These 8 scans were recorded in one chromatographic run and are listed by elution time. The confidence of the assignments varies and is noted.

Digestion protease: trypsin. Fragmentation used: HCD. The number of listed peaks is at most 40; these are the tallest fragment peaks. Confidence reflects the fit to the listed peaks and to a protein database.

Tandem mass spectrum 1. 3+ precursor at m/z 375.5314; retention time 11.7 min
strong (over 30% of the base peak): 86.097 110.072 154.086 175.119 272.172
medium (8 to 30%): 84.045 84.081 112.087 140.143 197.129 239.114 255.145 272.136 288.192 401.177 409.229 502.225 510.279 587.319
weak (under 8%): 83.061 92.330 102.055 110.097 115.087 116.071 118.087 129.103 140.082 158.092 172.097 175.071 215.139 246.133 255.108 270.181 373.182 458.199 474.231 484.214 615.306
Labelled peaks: 84.045 is imm. E-H2O, 86.097 is imm. L/I, 102.055 is imm. E, 110.072 is imm. H, 112.087 is imm. R-NH3, 158.092 is y1-NH3+, 175.119 is y1+, 197.129 is internal TL-H2O, 215.139 is internal TL, 239.114 is internal TH, 255.108 is b2-NH3+, 255.145 is y2-NH3+, 272.136 is b2+, 272.172 is y2+, 373.182 is a3+, 401.177 is b3+, 409.229 is y3+, 474.231 is a4+, 484.214 is b4-H2O+, 502.225 is b4+, 510.279 is y4+, 615.306 is b5+
Interpretation: RDETLTHPR
Match confidence: secure, 99%
Close rivals: n/a

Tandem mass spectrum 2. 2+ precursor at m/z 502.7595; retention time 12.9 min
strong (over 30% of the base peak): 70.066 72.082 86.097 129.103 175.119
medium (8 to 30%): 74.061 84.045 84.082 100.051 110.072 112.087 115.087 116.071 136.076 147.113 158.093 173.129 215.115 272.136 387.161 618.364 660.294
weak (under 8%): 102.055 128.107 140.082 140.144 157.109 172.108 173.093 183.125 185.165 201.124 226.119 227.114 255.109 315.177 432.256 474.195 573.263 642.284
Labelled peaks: 72.082 is imm. V, 86.097 is imm. L/I, 112.087 is imm. R-NH3, 157.109 is y1-H2O+, 158.093 is y1-NH3+, 173.129 is internal SL-CO, 175.119 is y1+, 201.124 is internal SL, 215.115 is y2-NH3+, 255.109 is b2-NH3+, 272.136 is b2+, 387.161 is b3+, 432.256 is y4+, 474.195 is b4+, 573.263 is b5+, 618.364 is y6+, 642.284 is b6-H2O+, 660.294 is b6+
Interpretation: RDDSVSLGR
Match confidence: secure, 99%
Close rivals: n/a

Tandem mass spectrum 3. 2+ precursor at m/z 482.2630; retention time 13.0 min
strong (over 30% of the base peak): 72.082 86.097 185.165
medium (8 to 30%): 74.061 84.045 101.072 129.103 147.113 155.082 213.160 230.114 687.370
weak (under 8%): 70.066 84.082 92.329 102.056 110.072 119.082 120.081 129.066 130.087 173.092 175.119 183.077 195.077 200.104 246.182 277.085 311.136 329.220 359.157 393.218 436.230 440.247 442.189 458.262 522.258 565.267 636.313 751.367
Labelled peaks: 72.082 is imm. V, 74.061 is imm. T, 84.045 is imm. E-H2O, 84.082 is imm. K-NH3, 86.097 is imm. L/I, 101.072 is imm. Q, 102.056 is imm. E, 129.103 is y1-H2O+, 130.087 is y1-NH3+, 147.113 is y1+, 185.165 is a2+, 213.160 is b2+, 230.114 is internal TQ, 246.182 is y2+, 277.085 is internal EM[+15.9949], 329.220 is y3-CH4SO+, 359.157 is internal TQE, 393.218 is y3+, 458.262 is y4-CH4SO+, 522.258 is y4+, 687.370 is y6-CH4SO+, 751.367 is y6+
Interpretation: VLTQEM[+15.9949]VK
Match confidence: secure, 99%
Close rivals: n/a

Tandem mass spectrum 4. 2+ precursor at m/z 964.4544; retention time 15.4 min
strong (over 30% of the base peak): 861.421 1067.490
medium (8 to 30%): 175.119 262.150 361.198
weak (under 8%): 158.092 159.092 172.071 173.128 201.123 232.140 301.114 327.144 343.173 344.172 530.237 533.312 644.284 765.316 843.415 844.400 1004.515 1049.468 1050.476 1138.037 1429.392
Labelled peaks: 158.092 is y1-NH3+, 159.092 is imm. W, 175.119 is y1+, 861.421 is y7+, 1049.468 is b8-H2O+, 1050.476 is b8-NH3+, 1067.490 is b8+
Interpretation: RDFADWYLEQLNSDR
Match confidence: outside chance, 35%
Close rivals: n/a

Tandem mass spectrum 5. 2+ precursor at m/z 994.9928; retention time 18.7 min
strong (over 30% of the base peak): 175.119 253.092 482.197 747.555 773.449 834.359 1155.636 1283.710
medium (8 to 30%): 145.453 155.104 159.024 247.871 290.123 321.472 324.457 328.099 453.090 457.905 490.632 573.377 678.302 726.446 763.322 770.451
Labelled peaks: 175.119 is y1+, 253.092 is internal HD, 482.197 is b5+, 573.377 is y5+, 763.322 is b8+, 773.449 is y7+, 834.359 is b9+, 1155.636 is y11+, 1283.710 is y13+
Interpretation: AGTHDSHGAPLGDAEIALTR
Match confidence: probable, 90%
Close rivals: n/a

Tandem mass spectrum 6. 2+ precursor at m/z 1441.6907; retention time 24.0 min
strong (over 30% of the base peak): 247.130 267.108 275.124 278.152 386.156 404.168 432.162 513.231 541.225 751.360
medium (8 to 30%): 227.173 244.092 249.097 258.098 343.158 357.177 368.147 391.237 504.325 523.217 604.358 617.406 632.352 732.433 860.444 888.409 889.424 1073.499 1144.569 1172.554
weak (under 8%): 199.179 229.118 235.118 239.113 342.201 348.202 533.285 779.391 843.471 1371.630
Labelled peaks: 199.179 is internal IL-CO, 227.173 is internal IL, 229.118 is internal DI, 235.118 is internal HP, 239.113 is a2+, 244.092 is internal QD, 247.130 is internal HH-CO, 249.097 is b2-H2O+, 267.108 is b2+, 275.124 is internal HH, 278.152 is y2+, 342.201 is internal DIL, 343.158 is internal VQD, 348.202 is internal HPL, 357.177 is internal QDI, 386.156 is b3-H2O+, 391.237 is y3+, 404.168 is b3+, 504.325 is y4+, 513.231 is a4+, 523.217 is b4-H2O+, 533.285 is internal PLHGQ, 541.225 is b4+, 617.406 is y5+, 632.352 is internal PLHGQV, 732.433 is y6+, 751.360 is b6+, 843.471 is y7-NH3+, 888.409 is b7+, 1073.499 is b9+, 1144.569 is a10+, 1172.554 is b10+
Interpretation: HEHHPLHGQVM[+15.9949]DEQTMVQDILLMK
Match confidence: uncertain, 55%
Close rivals: HEHHPLHGQVMDEQTM[+15.9949]VQDILLMK - uncertain, 45%

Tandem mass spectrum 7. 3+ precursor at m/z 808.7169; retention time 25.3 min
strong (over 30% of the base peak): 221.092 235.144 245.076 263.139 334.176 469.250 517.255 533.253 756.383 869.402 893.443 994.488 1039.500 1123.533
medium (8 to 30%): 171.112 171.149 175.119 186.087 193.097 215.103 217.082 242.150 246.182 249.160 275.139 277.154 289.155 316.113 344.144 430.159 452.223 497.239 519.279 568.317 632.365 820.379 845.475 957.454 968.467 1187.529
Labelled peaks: 175.119 is y1+, 193.097 is a2+, 221.092 is b2+, 316.113 is internal DEA, 334.176 is b3+, 344.144 is internal VDE, 430.159 is internal DEAN, 497.239 is b4+, 517.255 is y4+, 756.383 is y7-CH4SO+, 820.379 is y7+, 893.443 is y8-CH4SO+, 994.488 is y9-CH4SO+, 1123.533 is y10-CH4SO+, 1187.529 is y10+
Interpretation: YGLYVVDEANIETHGM[+15.9949]VPMNR
Match confidence: probable, 85%
Close rivals: n/a

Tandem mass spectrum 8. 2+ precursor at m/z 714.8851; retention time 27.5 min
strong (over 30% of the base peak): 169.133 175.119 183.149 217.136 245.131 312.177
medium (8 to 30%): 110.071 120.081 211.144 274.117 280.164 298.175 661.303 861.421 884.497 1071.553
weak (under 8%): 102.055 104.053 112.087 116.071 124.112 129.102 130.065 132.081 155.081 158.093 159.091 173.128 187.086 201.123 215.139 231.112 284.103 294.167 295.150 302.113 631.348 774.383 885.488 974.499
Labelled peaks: 104.053 is imm. M, 110.071 is imm. H, 112.087 is imm. R-NH3, 120.081 is imm. F, 158.093 is y1-NH3+, 173.128 is internal IS-CO, 175.119 is y1+, 183.149 is internal LP-CO, 201.123 is internal IS, 211.144 is internal LP, 217.136 is a2+, 245.131 is b2+, 280.164 is internal PIS-H2O, 294.167 is y2-H2O+, 295.150 is y2-NH3+, 298.175 is internal PIS, 312.177 is y2+, 661.303 is y5+, 774.383 is y6+, 861.421 is y7+, 974.499 is y8+, 1071.553 is y9+
Interpretation: LMLPISLSFDHR
Match confidence: secure, 99%
Close rivals: n/a